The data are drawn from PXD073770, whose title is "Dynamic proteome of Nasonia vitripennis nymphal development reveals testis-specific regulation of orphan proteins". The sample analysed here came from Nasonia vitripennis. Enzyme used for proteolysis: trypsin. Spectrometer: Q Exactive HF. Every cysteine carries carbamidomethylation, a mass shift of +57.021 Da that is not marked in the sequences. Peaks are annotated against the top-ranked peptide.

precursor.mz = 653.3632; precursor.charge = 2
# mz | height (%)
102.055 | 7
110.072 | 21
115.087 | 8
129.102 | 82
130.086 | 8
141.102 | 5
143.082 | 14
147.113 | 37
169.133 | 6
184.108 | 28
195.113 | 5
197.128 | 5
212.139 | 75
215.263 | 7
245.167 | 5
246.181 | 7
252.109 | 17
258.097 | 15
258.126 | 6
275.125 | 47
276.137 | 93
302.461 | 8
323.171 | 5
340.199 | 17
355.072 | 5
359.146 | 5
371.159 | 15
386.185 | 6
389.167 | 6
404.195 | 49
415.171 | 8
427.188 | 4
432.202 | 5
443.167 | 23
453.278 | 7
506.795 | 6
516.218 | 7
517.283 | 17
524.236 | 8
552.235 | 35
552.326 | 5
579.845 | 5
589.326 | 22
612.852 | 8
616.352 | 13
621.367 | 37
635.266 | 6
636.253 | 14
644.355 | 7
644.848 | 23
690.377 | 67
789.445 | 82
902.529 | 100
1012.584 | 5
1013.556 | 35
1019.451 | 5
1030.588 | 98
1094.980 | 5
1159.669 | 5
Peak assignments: 129.102 is y1-H2O | 130.086 is y1-NH3 | 147.113 is y1 | 212.139 is b2-CH4SO | 246.181 is y2 | 258.126 is b2-H2O | 276.137 is b2 | 340.199 is b3-CH4SO | 386.185 is b3-H2O | 404.195 is b3 | 453.278 is b4-CH4SO | 506.795 is y9-H2O^2+ | 517.283 is b4 | 579.845 is y10^2+ | 589.326 is y5 | 616.352 is b5 | 621.367 is parent-CH4SO^2+ | 644.355 is parent-H2O^2+ | 644.848 is parent-NH3^2+ | 690.377 is y6 | 789.445 is y7 | 902.529 is y8 | 1012.584 is y9-H2O | 1013.556 is y9-NH3 | 1030.588 is y9
Top hit: M(+15.99)KQIVTNQTVK
How sure: 99%
Other possibilities: none in contention
PTMs: oxidation on M1
Molecular formula: C55H100N16O18S
Monoisotopic mass: 1304.7122 Da
Error: -0.3 ppm
Intensity explained: 71%
Bond coverage: 8 of 10
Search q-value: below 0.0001
Source protein: Large ribosomal subunit protein uL6 (A0A7M7TBN8)
Position in protein: 1-11
Protein's organism: Nasonia vitripennis
Observed mass: 1304.712 Da